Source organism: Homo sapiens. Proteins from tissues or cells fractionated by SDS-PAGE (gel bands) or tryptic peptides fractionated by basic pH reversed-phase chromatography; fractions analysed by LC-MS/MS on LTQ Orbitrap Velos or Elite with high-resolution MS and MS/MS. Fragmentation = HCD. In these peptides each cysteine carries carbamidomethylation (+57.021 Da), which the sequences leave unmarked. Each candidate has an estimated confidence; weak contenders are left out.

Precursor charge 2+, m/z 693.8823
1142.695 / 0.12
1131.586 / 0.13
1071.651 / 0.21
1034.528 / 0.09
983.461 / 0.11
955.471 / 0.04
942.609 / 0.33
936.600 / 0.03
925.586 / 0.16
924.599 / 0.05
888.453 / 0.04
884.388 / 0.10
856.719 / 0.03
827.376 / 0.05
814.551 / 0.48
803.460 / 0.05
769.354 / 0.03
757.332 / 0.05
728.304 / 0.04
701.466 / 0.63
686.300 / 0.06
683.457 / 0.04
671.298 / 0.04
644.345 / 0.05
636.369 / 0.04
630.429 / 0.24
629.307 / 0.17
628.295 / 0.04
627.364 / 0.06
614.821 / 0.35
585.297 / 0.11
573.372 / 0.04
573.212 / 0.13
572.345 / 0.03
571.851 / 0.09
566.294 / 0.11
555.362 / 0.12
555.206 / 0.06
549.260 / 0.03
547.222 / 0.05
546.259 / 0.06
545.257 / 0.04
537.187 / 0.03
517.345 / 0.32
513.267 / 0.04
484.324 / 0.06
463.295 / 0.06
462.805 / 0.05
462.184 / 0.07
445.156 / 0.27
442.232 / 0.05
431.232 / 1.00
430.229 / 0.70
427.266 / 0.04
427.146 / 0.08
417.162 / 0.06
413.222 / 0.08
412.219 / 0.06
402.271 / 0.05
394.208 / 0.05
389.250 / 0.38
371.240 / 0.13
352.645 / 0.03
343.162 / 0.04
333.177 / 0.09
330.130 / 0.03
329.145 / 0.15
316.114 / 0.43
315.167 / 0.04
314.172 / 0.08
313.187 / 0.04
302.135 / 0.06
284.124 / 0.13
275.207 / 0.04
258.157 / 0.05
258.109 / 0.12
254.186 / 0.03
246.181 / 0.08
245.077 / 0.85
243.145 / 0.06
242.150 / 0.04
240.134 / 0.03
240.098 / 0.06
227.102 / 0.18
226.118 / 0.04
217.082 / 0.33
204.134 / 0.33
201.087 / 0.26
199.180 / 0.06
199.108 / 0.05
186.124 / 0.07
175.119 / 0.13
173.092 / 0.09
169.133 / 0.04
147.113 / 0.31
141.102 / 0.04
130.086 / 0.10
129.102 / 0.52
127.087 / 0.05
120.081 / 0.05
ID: DEAEQIALKGGKK (0.50) or DEAEQLALKGGKK (0.50)
Leucine and isoleucine cannot be told apart here.
Annotation, taking the likeliest candidate: 245.077 = b2 | 701.466 = y7 | 129.102 = y1-H2O | 814.551 = y8 | 316.114 = b3 | 389.250 = y4 | 217.082 = a2 | 942.609 = y9 | 517.345 = y5 | 147.113 = y1 | 445.156 = b4 | 201.087 = EA internal | 630.429 = y6 | 1071.651 = y10 | 925.586 = y9-NH3 | 329.145 = AEQ internal | 573.212 = b5 | 371.240 = y4-H2O | 258.109 = EQ internal | 1142.695 = y11 | 130.086 = y1-NH3 | 571.851 = y11++ | 173.092 = EA-CO internal | 427.146 = b4-H2O | 186.124 = KG internal | 463.295 = y9-NH3++ | 240.098 = EQ-H2O internal | 686.300 = b6 | 555.206 = b5-H2O | 417.162 = a4 | 627.364 = y12-H2O++ | 243.145 = KGG internal | 757.332 = b7 | 442.232 = AEQI internal | 636.369 = y12++ | 313.187 = QIA internal | 242.150 = QI internal | 275.207 = y2 | 330.130 = EAE internal